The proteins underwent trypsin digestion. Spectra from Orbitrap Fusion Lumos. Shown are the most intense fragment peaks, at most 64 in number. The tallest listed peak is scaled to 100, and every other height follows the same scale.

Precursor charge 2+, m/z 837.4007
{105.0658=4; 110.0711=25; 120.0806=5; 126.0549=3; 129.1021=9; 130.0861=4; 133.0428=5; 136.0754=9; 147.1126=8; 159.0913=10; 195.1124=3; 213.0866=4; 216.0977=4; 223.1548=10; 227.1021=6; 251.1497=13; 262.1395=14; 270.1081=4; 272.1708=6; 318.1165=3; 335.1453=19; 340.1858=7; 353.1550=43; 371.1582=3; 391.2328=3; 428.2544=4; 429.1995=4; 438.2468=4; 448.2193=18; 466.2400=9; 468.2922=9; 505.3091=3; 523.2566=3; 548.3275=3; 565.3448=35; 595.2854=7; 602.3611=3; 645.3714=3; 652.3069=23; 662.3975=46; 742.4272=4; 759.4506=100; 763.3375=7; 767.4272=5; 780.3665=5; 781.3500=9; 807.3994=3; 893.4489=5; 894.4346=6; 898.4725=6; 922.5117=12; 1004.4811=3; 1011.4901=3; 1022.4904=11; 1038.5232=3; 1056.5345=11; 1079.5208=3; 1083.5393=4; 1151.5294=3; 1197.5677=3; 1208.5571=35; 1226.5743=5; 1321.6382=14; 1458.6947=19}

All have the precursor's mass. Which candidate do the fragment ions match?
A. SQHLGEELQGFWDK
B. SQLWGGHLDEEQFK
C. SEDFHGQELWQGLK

A - SQHLGEELQGFWDK.

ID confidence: 0.99
Fragment ions: imm. H 110.0711, imm. F 120.0806, y1-H2O 129.1021, y1-NH3 130.0861, y1 147.1126, imm. W 159.0913, b2 216.0977, internal-HL-CO 223.1548, internal-HL 251.1497, y2 262.1395, b3-H2O 335.1453, b3 353.1550, internal-LGEE 429.1995, a4 438.2468, y3 448.2193, b4 466.2400, b5 523.2566, y4 595.2854, b6 652.3069, b7-H2O 763.3375, y6 780.3665, b7 781.3500, y7 893.4489, b8 894.4346, b9-H2O 1004.4811, b9 1022.4904, b10 1079.5208, y9 1151.5294, y10 1208.5571, b11 1226.5743, y11 1321.6382, y12 1458.6947